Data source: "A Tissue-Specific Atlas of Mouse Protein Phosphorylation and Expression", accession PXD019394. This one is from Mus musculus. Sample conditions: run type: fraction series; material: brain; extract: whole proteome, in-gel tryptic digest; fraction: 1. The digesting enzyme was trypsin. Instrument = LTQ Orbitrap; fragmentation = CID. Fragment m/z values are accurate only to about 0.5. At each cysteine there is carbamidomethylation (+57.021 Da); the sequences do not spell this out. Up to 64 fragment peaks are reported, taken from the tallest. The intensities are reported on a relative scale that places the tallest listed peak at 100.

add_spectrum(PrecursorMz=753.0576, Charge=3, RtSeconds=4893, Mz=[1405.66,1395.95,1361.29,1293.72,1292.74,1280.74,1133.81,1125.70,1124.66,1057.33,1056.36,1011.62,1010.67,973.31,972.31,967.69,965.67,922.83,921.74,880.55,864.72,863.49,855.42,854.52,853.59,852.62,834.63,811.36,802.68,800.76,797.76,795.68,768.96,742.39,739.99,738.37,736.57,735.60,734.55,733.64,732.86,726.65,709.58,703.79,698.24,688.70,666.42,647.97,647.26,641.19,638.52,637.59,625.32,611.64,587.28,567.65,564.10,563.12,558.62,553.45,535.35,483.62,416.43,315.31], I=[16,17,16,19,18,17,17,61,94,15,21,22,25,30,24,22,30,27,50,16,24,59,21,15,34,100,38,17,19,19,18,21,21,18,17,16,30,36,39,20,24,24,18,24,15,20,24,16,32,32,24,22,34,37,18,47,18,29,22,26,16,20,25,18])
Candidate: [Gln->pyro-Glu]-QLCDHILFNPAIWIHTPAK (99%)
Molecular formula: C106H157N27O26S; Precursor error: -0.2 ppm; Bonds covered: 13 of 18; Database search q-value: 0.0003; Protein: Neurobeachin (Nbea, Q9EPN1); Precursor neutral mass: 2256.151 Da
Identified fragments:
y3	315.31
y4	416.43
y8^2	483.62
y5	553.45
y10-18^2	558.62
b9^2	563.12
y10^2	567.65
b10^2	611.64
y16^3	625.32
b11^2	647.26
y6	666.42
y12^2	698.24
y14^2	811.36
y7-18	834.63
y7	852.62
y7+i	853.59
b7	863.49
b15^2	921.74
y8	965.67
b16^2	972.31
b8	1010.67
b18^2	1056.36
b9	1124.66
b9+i	1125.70
y10	1133.81
b11	1292.74